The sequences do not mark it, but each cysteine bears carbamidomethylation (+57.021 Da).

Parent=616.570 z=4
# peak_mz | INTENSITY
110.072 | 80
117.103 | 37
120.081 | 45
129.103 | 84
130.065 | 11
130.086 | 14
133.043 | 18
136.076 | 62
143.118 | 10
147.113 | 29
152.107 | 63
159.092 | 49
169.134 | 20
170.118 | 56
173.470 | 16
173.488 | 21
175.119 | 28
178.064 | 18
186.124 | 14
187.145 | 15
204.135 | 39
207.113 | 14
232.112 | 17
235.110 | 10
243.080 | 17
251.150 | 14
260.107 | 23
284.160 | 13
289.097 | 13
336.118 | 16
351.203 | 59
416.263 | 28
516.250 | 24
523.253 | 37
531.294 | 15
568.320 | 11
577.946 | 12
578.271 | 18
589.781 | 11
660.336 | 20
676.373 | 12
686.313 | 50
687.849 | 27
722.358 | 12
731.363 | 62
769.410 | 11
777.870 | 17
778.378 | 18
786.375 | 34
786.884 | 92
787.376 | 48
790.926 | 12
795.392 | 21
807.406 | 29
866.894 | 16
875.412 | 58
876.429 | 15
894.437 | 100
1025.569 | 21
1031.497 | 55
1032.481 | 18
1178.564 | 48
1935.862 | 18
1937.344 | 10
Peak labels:
ion	m/z
y1	147.113
y2	204.135
y3	351.203
y5	523.253
y6	686.313
y14++	894.437
b6	676.373
b9	1025.569
y1-H2O	129.103
y1-NH3	130.086
y2-H2O	186.124
YGD internal	336.118
H immonium	110.072
F immonium	120.081
Y immonium	136.076
W immonium	159.092
Rank 1: KYAAELHLVHWNTK(+86.04)YGDFGK
Conf.: very low
Alternative assignments: none

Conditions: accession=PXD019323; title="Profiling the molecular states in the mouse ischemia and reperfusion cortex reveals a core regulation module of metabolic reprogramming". The sample derives from Mus musculus. The proteins were cleaved with trypsin. Recorded with HCD fragmentation (instrument: Q Exactive Plus).